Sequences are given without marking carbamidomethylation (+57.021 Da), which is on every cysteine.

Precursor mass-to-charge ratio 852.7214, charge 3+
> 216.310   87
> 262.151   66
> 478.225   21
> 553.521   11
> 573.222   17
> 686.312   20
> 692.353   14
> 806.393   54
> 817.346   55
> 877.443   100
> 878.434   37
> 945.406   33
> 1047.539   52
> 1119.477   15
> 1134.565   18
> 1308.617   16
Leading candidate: GREDDLMQSSESSSGIANTITDSR
Assignment confidence: 99%
Alternative assignments: none close
PTMs: none
Chemical formula: C99H166N32O45S
Calculated monoisotopic mass: 2555.1406 Da
Error: +0.7 ppm
Intensity explained: 78%
Bonds covered: 13 of 23
Source protein: Lysozyme family protein (IGS65_002845, A0AAX1K456)
Protein's organism: Streptococcus mutans
Stretches of unproven order: G1-D5, G15-I16, T19-I20, T21-D22, S23-R24
Identified fragments: [(262.151, "y2"), (478.225, "y4"), (573.222, "b5"), (686.312, "b6"), (692.353, "y6"), (806.393, "y7"), (817.346, "b7"), (877.443, "y8"), (945.406, "b8"), (1047.539, "y10"), (1119.477, "b10"), (1134.565, "y11"), (1308.617, "y13")]

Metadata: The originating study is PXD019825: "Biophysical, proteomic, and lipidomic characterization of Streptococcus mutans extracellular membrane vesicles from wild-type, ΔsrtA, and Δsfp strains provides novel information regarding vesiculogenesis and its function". The origin of the sample is Streptococcus mutans serotype C. Experimental condition: material: cytoplasmic membrane; medium: Terleckyj defined medium; genotype: sfp deletion. Proteins were subjected to digestion with trypsin. For these measurements the instrument was Q Exactive HF.